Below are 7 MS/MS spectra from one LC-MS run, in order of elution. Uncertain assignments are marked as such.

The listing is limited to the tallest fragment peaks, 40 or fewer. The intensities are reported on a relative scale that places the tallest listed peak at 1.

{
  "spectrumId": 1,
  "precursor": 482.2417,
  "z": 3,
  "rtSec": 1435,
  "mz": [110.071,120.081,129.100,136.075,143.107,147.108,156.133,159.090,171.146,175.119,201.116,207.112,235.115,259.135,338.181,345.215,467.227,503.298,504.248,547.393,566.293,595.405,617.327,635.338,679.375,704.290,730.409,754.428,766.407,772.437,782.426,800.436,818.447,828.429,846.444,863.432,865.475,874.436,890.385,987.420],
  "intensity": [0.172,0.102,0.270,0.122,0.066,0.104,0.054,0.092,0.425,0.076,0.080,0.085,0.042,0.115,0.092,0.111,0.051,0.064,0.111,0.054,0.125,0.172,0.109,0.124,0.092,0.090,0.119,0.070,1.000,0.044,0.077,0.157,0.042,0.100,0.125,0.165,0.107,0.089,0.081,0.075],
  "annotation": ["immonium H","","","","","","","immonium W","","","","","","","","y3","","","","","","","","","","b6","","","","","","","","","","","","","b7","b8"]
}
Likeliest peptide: HAWHGDWPLPTK
Reliability: about even

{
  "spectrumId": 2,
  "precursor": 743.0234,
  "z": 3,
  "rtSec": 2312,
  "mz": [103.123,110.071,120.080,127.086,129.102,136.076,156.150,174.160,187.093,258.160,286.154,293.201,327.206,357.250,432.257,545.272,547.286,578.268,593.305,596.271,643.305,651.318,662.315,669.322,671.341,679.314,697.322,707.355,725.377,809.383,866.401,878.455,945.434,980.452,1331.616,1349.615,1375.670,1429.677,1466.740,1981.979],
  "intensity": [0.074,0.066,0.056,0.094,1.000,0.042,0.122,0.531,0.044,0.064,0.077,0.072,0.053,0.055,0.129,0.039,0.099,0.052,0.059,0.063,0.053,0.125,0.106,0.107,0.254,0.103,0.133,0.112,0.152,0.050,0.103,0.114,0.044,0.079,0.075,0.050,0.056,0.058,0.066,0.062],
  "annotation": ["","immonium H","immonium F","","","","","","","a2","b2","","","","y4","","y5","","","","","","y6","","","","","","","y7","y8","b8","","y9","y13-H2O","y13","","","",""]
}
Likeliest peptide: VWVDLHGAPGSQNGFDN(+0.98)SGLR
Reliability: highly likely
Molecular formula: C97H143N29O32
Calculated mass: 2226.0454 Da
Backbone bonds with an ion: 8 of 20
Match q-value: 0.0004
Stretches of unproven order: V1-W2, V3-A8, P9-Q12, S18-R21

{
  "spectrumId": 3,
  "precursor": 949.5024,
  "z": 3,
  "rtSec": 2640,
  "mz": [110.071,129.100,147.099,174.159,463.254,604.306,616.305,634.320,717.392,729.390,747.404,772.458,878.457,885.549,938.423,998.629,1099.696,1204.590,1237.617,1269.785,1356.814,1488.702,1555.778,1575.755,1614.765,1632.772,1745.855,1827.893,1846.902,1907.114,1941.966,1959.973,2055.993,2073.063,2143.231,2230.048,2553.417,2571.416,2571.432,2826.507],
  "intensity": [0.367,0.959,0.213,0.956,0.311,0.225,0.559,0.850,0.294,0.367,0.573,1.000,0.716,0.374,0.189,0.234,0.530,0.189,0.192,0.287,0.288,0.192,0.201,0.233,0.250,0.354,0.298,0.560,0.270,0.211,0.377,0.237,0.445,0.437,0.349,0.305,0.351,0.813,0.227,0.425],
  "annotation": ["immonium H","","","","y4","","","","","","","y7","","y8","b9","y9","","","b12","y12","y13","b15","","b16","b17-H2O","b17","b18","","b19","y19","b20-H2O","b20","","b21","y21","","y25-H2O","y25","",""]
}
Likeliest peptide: GTDPTTEHVTVVGGHSGITILPLVSQTK via the M+2 peak
Reliability: highly likely
Molecular formula: C124H206N34O42
Calculated mass: 2843.5029 Da
Backbone bonds with an ion: 12 of 27
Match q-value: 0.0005
Stretches of unproven order: G1-D3, P4-E7, H8-V9, T10-V12, G13-H15, P22-V24, S25-K28

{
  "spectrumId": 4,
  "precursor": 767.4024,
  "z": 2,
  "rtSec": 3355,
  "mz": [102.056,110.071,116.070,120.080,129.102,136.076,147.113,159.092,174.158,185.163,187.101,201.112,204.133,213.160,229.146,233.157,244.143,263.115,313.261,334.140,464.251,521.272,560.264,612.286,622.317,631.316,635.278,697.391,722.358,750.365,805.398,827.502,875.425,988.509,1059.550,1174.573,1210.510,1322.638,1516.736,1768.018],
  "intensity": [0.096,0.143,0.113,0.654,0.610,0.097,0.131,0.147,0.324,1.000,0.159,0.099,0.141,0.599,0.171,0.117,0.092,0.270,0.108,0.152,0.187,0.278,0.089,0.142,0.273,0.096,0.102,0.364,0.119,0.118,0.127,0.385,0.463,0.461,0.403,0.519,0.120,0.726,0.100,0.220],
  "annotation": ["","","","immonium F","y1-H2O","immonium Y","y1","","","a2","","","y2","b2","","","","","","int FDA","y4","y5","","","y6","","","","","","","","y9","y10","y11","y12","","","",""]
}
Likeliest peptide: VLFDALN(-17.03)GVTGPYGK
Reliability: more likely than not

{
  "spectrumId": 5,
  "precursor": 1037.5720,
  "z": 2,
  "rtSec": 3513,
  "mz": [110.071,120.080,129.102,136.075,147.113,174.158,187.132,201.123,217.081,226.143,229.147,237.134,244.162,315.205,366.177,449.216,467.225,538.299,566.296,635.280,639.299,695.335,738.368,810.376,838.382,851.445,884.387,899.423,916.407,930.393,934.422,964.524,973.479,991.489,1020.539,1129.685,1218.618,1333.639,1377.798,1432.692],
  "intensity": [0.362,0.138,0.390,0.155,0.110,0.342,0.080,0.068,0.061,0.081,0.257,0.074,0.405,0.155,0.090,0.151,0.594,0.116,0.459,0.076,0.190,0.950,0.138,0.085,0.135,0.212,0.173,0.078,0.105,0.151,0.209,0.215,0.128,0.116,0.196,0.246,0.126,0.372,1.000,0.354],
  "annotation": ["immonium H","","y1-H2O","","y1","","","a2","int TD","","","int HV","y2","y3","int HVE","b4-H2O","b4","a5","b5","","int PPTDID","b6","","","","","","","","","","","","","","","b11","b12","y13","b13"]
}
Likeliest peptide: DLTHVEPPTDIDVILVAPK via the M+2 peak
Reliability: almost certain
Molecular formula: C94H154N22O30
Calculated mass: 2071.1201 Da
Backbone bonds with an ion: 9 of 18
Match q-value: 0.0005
Stretches of unproven order: D1-H4, P7-I11, I14-V16

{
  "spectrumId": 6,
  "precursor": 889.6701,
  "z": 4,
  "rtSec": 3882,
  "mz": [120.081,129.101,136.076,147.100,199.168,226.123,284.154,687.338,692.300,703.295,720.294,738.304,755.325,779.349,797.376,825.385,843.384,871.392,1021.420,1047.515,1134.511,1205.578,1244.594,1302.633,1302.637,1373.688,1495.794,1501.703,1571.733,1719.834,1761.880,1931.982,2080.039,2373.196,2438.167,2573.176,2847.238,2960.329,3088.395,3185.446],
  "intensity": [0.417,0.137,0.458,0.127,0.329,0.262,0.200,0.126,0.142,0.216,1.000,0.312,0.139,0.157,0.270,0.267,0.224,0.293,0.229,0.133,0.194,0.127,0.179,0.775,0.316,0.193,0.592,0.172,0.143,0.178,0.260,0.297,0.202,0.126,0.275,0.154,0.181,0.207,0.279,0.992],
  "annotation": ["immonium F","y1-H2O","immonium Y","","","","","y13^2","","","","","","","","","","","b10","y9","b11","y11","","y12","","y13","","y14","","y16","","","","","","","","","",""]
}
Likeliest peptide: M(+15.99)VLSGEGSDEIFGGYLYFAQAPSAAEFHTESVK via the M+2 peak
Reliability: highly likely
Molecular formula: C160H233N37O53S
Calculated mass: 3552.6395 Da
Backbone bonds with an ion: 8 of 32
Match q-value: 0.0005
Stretches of unproven order: M1-E10, F12-Y17, F18-A19, S23-A24, A25-K33

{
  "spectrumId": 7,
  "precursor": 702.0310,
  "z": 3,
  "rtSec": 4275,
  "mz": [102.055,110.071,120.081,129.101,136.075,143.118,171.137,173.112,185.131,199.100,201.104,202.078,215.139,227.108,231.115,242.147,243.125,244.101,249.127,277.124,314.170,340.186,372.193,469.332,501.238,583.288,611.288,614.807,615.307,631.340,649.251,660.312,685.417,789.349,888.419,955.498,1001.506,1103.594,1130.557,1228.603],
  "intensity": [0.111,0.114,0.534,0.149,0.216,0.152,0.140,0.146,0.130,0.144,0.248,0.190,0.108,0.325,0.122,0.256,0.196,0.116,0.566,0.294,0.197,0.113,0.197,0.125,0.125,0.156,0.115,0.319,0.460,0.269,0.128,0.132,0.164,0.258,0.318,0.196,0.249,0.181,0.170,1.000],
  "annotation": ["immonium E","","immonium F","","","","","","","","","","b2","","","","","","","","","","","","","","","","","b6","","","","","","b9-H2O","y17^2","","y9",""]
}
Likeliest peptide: TLELSSVKDLSQFGFFER via the M+1 peak
Reliability: less likely

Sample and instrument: The proteins underwent trypsin digestion.